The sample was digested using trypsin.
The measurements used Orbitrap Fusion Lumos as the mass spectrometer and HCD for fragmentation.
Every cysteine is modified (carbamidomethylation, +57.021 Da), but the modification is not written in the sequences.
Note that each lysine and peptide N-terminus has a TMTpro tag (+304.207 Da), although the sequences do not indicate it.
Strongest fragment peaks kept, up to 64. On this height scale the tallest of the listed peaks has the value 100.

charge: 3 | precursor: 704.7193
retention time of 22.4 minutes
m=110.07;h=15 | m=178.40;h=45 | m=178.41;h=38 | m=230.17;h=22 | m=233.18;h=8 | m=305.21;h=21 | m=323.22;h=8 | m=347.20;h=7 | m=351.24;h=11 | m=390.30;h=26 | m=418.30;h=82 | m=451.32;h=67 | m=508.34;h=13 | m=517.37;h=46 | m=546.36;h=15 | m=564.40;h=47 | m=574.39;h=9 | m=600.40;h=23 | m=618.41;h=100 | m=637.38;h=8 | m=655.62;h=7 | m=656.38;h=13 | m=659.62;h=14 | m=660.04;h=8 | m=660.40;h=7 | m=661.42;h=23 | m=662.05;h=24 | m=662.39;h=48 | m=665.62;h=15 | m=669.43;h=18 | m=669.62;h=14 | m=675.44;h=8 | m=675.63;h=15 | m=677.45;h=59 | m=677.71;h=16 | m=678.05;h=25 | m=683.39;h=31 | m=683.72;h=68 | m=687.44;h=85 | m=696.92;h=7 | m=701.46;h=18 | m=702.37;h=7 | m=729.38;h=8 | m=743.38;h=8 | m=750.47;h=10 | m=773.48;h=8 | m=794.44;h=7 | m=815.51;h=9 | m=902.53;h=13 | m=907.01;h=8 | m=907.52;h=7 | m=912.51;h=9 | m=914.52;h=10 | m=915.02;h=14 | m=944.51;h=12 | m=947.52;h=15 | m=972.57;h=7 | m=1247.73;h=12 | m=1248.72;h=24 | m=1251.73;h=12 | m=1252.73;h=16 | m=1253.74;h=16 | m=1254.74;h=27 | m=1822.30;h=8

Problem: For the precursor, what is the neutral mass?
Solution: Multiplying (m/z − 1.00728) by 3 gives a neutral mass of 2111.136 Da.

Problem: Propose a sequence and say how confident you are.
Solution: LQM(ox)TIENM(ox)NHLK, 0.99

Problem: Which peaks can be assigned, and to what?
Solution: imm(H) at 110.07; cleaved tag at 305.21; y(3)²⁺ at 351.24; a(1) at 390.30; b(1) at 418.30; y(1) at 451.32; b(2) at 546.36; y(2) at 564.40; precursor-CH4SO³⁺ at 683.39; precursor-CH4SO³⁺ isotope at 683.72; y(3) at 701.46; b(4) at 794.44; y(4) at 815.51; b(5) at 907.52; b(6)-CH4SO at 972.57